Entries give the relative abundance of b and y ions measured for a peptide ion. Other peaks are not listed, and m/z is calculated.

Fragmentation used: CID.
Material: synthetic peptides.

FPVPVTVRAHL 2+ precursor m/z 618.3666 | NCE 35
245.128 : 17% <b2>
269.161 : 1% <y2>
298.187 : 1% <y5++>
340.198 : 1% <y3>
344.197 : 21% <b3>
398.245 : 1% <y7++>
441.250 : 1% <b4>
446.772 : 33% <y8++>
484.290 : 1% <b9++>
496.299 : 22% <y4>
496.306 : 22% <y9++>
540.318 : 3% <b5>
544.832 : 10% <y10++>
552.819 : 23% <b10++>
595.367 : 7% <y5>
641.366 : 1% <b6>
696.415 : 7% <y6>
740.434 : 1% <b7>
795.484 : 4% <y7>
892.536 : 100% <y8>
896.535 : 1% <b8>
967.572 : 1% <b9>
991.605 : 9% <y9>
1088.657 : 1% <y10>
1104.631 : 1% <b10>

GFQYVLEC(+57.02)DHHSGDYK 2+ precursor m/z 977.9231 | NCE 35
310.176 : 23% <y2>
333.156 : 8% <b3>
425.203 : 2% <y3>
482.225 : 7% <y4>
496.219 : 15% <b4>
569.257 : 24% <y5>
595.287 : 17% <b5>
624.241 : 1% <y10++>
625.269 : 1% <b10++>
680.783 : 7% <y11++>
693.798 : 2% <b11++>
706.315 : 28% <y6>
708.372 : 15% <b6>
730.317 : 6% <y12++>
737.314 : 2% <b12++>
765.825 : 1% <b13++>
823.339 : 100% <b14++>
837.414 : 15% <b7>
843.374 : 57% <y7>
875.878 : 9% <y14++>
958.401 : 14% <y8>
997.445 : 5% <b8>
1112.472 : 15% <b9>
1118.432 : 41% <y9>
1247.475 : 45% <y10>
1249.531 : 25% <b10>
1360.559 : 67% <y11>
1386.590 : 27% <b11>
1459.627 : 19% <y12>
1473.622 : 10% <b12>
1530.643 : 4% <b13>
1622.690 : 10% <y13>
1645.670 : 73% <b14>
1750.749 : 1% <y14>
1808.733 : 1% <b15>

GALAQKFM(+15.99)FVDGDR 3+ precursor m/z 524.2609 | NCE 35
175.119 : 2% <y1>
231.601 : 1% <y4++>
242.150 : 15% <b3>
281.135 : 1% <y5++>
285.174 : 5% <b6++>
290.146 : 1% <y2>
313.187 : 12% <b4>
347.167 : 5% <y3>
358.708 : 1% <b7++>
428.187 : 6% <y7++>
432.226 : 13% <b8++>
441.246 : 4% <b5>
462.194 : 20% <y4>
501.721 : 4% <y8++>
505.760 : 18% <b9++>
555.294 : 15% <b10++>
561.263 : 10% <y5>
565.769 : 18% <y9++>
569.341 : 3% <b6>
612.808 : 4% <b11++>
629.798 : 65% <y10++>
641.318 : 1% <b12++>
665.316 : 100% <y11++>
698.832 : 4% <b13++>
708.331 : 9% <y6>
716.409 : 5% <b7>
721.858 : 25% <y12++>
757.377 : 1% <y13++>
855.367 : 1% <y7>
863.444 : 3% <b8>
1002.435 : 1% <y8>
1010.513 : 1% <b9>
1109.581 : 1% <b10>

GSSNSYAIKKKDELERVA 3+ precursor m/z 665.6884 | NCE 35
189.123 : 1% <y2>
232.093 : 1% <b3>
294.179 : 1% <y5++>
345.224 : 8% <y3>
346.136 : 3% <b4>
416.214 : 3% <y7++>
433.168 : 3% <b5>
474.267 : 11% <y4>
480.261 : 23% <y8++>
518.775 : 1% <b10++>
544.309 : 21% <y9++>
582.822 : 48% <b11++>
587.351 : 24% <y5>
596.231 : 8% <b6>
608.356 : 28% <y10++>
640.336 : 19% <b12++>
667.268 : 1% <b7>
700.417 : 32% <y12++>
704.857 : 12% <b13++>
716.394 : 37% <y6>
761.399 : 11% <b14++>
780.352 : 5% <b8>
781.949 : 77% <y13++>
825.465 : 100% <y14++>
825.920 : 100% <b15++>
831.421 : 61% <y7>
882.486 : 67% <y15++>
903.971 : 4% <b16++>
908.447 : 8% <b9>
926.002 : 59% <y16++>
953.505 : 3% <b17++>
959.516 : 20% <y8>
969.518 : 1% <y17++>
1036.542 : 9% <b10>
1087.611 : 8% <y9>
1164.637 : 1% <b11>
1215.706 : 2% <y10>
1279.664 : 1% <b12>
1328.790 : 1% <y11>
1399.827 : 1% <y12>
1521.791 : 1% <b14>

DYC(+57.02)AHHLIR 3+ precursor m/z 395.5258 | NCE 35
144.605 : 1% <y2++>
175.119 : 1% <y1>
201.147 : 1% <y3++>
269.677 : 3% <y4++>
279.098 : 5% <b2>
288.203 : 2% <y2>
324.116 : 1% <b5++>
338.206 : 10% <y5++>
392.645 : 1% <b6++>
401.287 : 3% <y3>
439.128 : 2% <b3>
449.187 : 1% <b7++>
453.740 : 100% <y7++>
505.729 : 1% <b8++>
510.165 : 1% <b4>
535.272 : 3% <y8++>
538.346 : 4% <y4>
647.224 : 1% <b5>
675.405 : 1% <y5>
746.442 : 1% <y6>
784.283 : 1% <b6>
897.367 : 1% <b7>

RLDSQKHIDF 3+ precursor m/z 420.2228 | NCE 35
166.086 : 26% <y1>
193.113 : 1% <b3++>
266.132 : 1% <y4++>
270.192 : 1% <b2>
281.113 : 24% <y2>
300.659 : 1% <b5++>
330.179 : 2% <y5++>
385.219 : 56% <b3>
394.197 : 5% <y3>
394.208 : 5% <y6++>
433.236 : 11% <b7++>
437.725 : 38% <y7++>
472.251 : 4% <b4>
489.778 : 100% <b8++>
495.238 : 1% <y8++>
531.256 : 4% <y4>
547.291 : 99% <b9++>
551.780 : 1% <y9++>
600.310 : 7% <b5>
659.351 : 8% <y5>
728.405 : 8% <b6>
787.410 : 1% <y6>
865.464 : 1% <b7>
874.442 : 1% <y7>
989.469 : 1% <y8>

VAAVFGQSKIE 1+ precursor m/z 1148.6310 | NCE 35
341.218 : 1% <b4>
389.239 : 2% <y3>
476.271 : 2% <y4>
488.287 : 2% <b5>
545.308 : 2% <b6>
604.330 : 1% <y5>
661.352 : 15% <y6>
673.367 : 7% <b7>
760.399 : 11% <b8>
808.420 : 14% <y7>
888.494 : 21% <b9>
907.488 : 5% <y8>
978.525 : 8% <y9>
1001.578 : 100% <b10>
1049.563 : 1% <y10>

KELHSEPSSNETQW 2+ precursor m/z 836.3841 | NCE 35
258.145 : 1% <b2>
333.156 : 3% <y2>
371.229 : 3% <b3>
434.203 : 2% <y3>
498.243 : 1% <b9++>
508.288 : 14% <b4>
555.265 : 1% <b10++>
563.246 : 1% <y4>
595.320 : 6% <b5>
619.786 : 5% <b11++>
670.310 : 8% <b12++>
677.289 : 3% <y5>
707.815 : 10% <y12++>
724.362 : 60% <b6>
734.339 : 100% <b13++>
764.321 : 2% <y6>
772.337 : 1% <y13++>
821.415 : 2% <b7>
851.353 : 1% <y7>
908.447 : 5% <b8>
948.406 : 66% <y8>
995.479 : 5% <b9>
1077.448 : 5% <y9>
1109.522 : 7% <b10>
1164.480 : 11% <y10>
1238.565 : 16% <b11>
1301.539 : 7% <y11>
1339.612 : 15% <b12>
1414.623 : 3% <y12>
1467.671 : 2% <b13>
1543.666 : 1% <y13>

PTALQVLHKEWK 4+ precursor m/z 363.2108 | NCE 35
147.113 : 3% <y1>
167.100 : 1% <y2++>
197.448 : 1% <y4+++>
199.108 : 4% <b2>
231.621 : 1% <y3++>
243.134 : 2% <y5+++>
270.145 : 24% <b3>
295.668 : 3% <y4++>
313.852 : 11% <y7+++>
330.203 : 1% <b9+++>
333.192 : 14% <y2>
356.538 : 3% <y8+++>
364.198 : 1% <y5++>
373.217 : 1% <b10+++>
383.229 : 30% <b4>
394.233 : 4% <y9+++>
417.912 : 6% <y10+++>
420.740 : 55% <y6++>
430.753 : 4% <b8++>
435.243 : 3% <b11+++>
451.594 : 16% <y11+++>
462.235 : 6% <y3>
470.274 : 100% <y7++>
511.287 : 19% <b5>
534.303 : 16% <y8++>
559.322 : 1% <b10++>
590.330 : 7% <y4>
590.846 : 7% <y9++>
610.356 : 3% <b6>
626.364 : 1% <y10++>
652.362 : 1% <b11++>
676.888 : 1% <y11++>
723.440 : 1% <b7>
727.389 : 2% <y5>
840.473 : 1% <y6>
939.541 : 1% <y7>

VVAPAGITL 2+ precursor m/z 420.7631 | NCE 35
132.102 : 10% <y1>
199.144 : 10% <b2>
233.150 : 59% <y2>
270.181 : 29% <b3>
346.234 : 14% <y3>
367.234 : 3% <b4>
403.255 : 28% <y4>
438.271 : 6% <b5>
474.292 : 3% <y5>
495.293 : 10% <b6>
571.345 : 54% <y6>
608.377 : 100% <b7>
642.382 : 10% <y7>
709.424 : 57% <b8>
741.451 : 1% <y8>